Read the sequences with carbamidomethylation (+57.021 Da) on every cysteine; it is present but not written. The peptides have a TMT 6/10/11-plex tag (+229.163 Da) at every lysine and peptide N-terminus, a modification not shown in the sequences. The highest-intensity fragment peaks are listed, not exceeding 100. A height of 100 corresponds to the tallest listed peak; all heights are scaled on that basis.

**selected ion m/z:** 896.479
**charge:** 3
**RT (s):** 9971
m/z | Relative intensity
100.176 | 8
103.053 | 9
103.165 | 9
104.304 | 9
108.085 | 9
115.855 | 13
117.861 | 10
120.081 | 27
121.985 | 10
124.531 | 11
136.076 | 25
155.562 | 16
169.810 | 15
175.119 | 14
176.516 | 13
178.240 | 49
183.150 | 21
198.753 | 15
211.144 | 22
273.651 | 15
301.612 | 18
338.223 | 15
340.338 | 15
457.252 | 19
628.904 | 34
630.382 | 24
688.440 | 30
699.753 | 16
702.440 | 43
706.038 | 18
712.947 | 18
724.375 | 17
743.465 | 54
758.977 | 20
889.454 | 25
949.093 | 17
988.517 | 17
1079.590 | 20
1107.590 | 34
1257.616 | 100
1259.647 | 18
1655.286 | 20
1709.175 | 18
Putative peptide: LTWLFGCPLLPGDVAQESWLR
Chance of being right: 90%
Next best: none
Matched intensity: 36%; Cleavages seen: 7 of 20; Taxon: Felis catus; Observed mass: 2686.415 Da; Order taken from the database: L1-W3, F5-C7, P8-L10, P11-D13, A15-L20
Assignments:
- 120.081: imm. F
- 175.119: y1
- 457.252: y3-NH3
- 630.382: b3
- 743.465: b4
- 889.454: y7
- 988.517: y8
- 1079.590: a7
- 1107.590: b7
- 1257.616: y11

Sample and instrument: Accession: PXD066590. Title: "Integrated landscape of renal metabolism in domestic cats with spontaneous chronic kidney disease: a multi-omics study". The sample originates from Felis catus. enzyme=trypsin. The peptides were measured on Orbitrap Fusion Lumos.